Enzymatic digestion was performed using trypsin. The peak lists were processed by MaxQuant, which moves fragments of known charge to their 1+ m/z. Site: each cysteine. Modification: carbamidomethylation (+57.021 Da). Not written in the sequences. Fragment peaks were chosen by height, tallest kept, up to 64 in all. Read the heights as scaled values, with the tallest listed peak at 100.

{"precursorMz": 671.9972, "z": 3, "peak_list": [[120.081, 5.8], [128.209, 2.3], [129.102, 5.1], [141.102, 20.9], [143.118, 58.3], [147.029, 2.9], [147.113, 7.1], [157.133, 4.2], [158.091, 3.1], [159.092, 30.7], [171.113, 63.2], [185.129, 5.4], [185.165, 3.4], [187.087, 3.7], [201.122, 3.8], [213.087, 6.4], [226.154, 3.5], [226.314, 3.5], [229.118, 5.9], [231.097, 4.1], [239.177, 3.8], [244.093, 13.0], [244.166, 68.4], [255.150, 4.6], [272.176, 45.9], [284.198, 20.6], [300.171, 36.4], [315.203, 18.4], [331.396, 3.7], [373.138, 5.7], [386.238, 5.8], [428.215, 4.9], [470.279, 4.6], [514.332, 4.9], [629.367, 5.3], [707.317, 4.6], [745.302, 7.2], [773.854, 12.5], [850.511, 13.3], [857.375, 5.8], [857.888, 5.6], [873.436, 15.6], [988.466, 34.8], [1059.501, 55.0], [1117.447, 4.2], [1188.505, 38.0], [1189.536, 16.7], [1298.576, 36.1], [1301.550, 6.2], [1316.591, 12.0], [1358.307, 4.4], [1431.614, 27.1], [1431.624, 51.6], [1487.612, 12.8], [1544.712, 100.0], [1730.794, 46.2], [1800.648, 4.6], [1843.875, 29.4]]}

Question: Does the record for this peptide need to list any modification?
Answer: Nope.

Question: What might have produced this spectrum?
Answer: AVLWLDQEADEDDKAAPK - confident

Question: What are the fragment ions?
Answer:
mz,ion
1544.712,y14
244.166,y2
171.113,b2
143.118,a2
1059.501,y10
1431.624,y13
1730.794,y15
272.176,int. LW-28
300.171,int. LW
1298.576,y12-18
988.466,y9
159.092,Imm-W
1843.875,y16
284.198,b3
315.203,y3
873.436,y8
244.093,int. DQ
1316.591,y12
147.113,y1
229.118,int. LD
857.375,y15-17^2+
386.238,y4
373.138,int. DQE
629.367,y6
129.102,y1-18
514.332,y5
428.215,y8-18^2+
470.279,b4
707.317,y13-18^2+
201.122,int. LD-28
226.154,y2-18